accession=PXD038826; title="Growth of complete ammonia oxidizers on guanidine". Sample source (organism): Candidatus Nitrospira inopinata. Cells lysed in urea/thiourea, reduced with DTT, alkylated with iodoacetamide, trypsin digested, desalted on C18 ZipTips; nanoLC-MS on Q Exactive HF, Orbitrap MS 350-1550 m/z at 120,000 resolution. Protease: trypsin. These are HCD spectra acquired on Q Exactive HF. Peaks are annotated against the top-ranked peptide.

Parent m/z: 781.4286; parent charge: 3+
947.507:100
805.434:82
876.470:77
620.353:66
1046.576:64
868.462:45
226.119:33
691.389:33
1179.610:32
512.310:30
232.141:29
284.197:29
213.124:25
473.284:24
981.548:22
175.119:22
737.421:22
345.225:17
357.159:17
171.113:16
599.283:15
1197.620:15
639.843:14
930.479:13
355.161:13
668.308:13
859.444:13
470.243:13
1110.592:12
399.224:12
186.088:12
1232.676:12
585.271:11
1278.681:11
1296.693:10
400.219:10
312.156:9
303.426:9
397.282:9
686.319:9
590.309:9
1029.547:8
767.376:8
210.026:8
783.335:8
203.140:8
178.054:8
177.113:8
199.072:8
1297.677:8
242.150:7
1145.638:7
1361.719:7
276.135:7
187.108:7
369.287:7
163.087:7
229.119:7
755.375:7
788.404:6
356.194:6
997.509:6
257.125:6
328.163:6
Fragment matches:
b2 171.113
y1 175.119
int(AN) 186.088
int(SV) 187.108
int(PQ) 226.119
int(LD) 229.119
y2 232.141
int(QI) 242.150
int(AAN) 257.125
int(FQ) 276.135
b3 284.197
int(AANA) 328.163
y3 345.225
int(VAAN) 356.194
int(PQM) 357.159
a4 369.287
b4 397.282
int(GLLD) 399.224
int(PQMI) 470.243
y4 473.284
b5 512.310
int(PQMIE) 599.283
y5 620.353
int(PQMIES) 686.319
y6 691.389
b7 737.421
y7-17 788.404
y7 805.434
y8-17 859.444
b8 868.462
y8 876.470
y9-17 930.479
y9 947.507
b9 981.548
y10-17 1029.547
y10 1046.576
b10 1110.592
y11 1145.638
b11-18 1179.610
b11 1197.620
y12 1232.676
b12-18 1278.681
b12 1296.693
y13 1361.719
Top candidate: LGLLDPQMIESVVAANAFQIGR (firm)
PTMs: none
Calculated monoisotopic mass: 2341.2464 Da
Precursor mass error: +7.5 ppm
Intensity explained: 84%
Backbone bonds with an ion: 19 of 21
Protein match: SWIM-type domain-containing protein (NITINOP_0885, A0A0S4KU10)
Residues: 12-33
Taxon: Candidatus Nitrospira
Stretches of unproven order: L1-G2, P6-Q7